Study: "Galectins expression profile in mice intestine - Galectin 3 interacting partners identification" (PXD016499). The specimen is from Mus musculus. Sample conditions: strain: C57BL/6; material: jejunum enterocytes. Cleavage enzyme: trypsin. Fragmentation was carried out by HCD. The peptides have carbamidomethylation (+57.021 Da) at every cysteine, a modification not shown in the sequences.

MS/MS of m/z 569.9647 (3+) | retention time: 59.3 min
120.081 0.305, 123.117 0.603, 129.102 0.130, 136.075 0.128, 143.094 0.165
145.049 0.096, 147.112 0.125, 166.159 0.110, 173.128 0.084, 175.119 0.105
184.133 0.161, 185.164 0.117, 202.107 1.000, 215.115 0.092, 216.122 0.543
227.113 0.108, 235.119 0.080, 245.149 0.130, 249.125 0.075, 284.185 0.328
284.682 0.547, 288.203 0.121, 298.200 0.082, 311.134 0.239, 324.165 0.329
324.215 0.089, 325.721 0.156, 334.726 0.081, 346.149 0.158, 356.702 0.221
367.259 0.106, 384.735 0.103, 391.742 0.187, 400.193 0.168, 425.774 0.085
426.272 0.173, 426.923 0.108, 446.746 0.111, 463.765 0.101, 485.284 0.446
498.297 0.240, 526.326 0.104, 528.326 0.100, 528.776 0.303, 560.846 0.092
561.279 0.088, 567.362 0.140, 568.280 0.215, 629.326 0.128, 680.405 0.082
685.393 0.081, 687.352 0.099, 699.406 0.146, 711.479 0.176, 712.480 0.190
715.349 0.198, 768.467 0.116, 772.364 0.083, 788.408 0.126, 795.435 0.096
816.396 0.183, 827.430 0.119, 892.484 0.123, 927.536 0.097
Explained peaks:
* 227.113 = y2 +HA
* 324.165 = y3 +P
* 795.435 = y8
* 892.484 = y9 +P
* 446.746 = y9++
* 400.193 = b3 +RDQ
* 249.125 = b4++ +P
* 568.280 = b5 +A
* 715.349 = b6 +F
* 816.396 = b7 +T
* 687.352 = a6
* 120.081 = imm. F
Ranked matches: {"RDQPAFTPSGILTPHA": "secure, 99%"}
Molecular formula: C76H118N22O23; Intensity explained: 18%; Neutral mass: 1706.872 Da